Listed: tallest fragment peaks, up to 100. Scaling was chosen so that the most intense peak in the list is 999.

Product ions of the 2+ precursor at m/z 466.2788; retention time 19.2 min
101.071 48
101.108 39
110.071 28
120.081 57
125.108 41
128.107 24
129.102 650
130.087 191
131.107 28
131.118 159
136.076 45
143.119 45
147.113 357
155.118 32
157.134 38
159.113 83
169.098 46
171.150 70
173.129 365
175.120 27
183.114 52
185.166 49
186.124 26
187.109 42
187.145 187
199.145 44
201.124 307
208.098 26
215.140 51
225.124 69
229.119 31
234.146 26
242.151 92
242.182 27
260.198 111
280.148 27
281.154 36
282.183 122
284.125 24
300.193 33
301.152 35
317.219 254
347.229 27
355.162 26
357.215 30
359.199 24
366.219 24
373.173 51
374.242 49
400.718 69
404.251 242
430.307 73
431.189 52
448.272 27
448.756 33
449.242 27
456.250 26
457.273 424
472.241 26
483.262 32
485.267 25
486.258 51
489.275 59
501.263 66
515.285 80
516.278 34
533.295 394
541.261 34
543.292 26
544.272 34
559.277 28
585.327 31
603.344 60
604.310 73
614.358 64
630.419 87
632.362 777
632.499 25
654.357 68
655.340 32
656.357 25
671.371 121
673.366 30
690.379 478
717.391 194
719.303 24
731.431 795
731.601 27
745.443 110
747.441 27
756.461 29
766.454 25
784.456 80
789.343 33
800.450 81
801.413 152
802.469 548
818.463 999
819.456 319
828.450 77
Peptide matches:
* LSVVESGLK (confidence 99%)
Monoisotopic mass: 930.5386 Da | Precursor error: +4.8 ppm | Cleavages seen: 8 of 8 | From protein: UPF0284 protein MMP0338 (MMP0338, Q6M0D3) | Position in protein: 187-195 | Organism: Methanococcus maripaludis | Precursor neutral mass: 930.543 Da
Fragment assignments:
| m/z | ion |
|---|---|
| 101.11 | imm K |
| 129.10 | y1-H2O |
| 130.09 | y1-NH3 |
| 147.11 | y1 |
| 159.11 | int. SV-CO |
| 169.10 | int. SV-H2O |
| 171.15 | int. VV-CO |
| 173.13 | a2 |
| 183.11 | b2-H2O |
| 187.11 | int. SV |
| 199.15 | int. VV |
| 201.12 | b2 |
| 229.12 | int. VE |
| 260.20 | y2 |
| 282.18 | b3-H2O |
| 300.19 | b3 |
| 317.22 | y3 |
| 357.22 | y7-H2O++ |
| 366.22 | y7++ |
| 373.17 | int. VESG |
| 404.25 | y4 |
| 457.27 | precursor-H2O++ |
| 515.29 | y5-H2O |
| 533.30 | y5 |
| 614.36 | y6-H2O |
| 632.36 | y6 |
| 731.43 | y7 |
| 800.45 | y8-H2O |
| 818.46 | y8 |

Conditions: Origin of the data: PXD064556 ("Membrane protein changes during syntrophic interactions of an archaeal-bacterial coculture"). Species in the dataset: Nitratidesulfovibrio vulgaris str. Hildenborough and Methanococcus maripaludis S2. The sample: treatment: monoculture; material: whole cells; medium: CCMA medium, anaerobic, 37 °C; time: stationary phase. Digestion was done with trypsin. MS2 spectra: HCD, acquired on Orbitrap Exploris 480.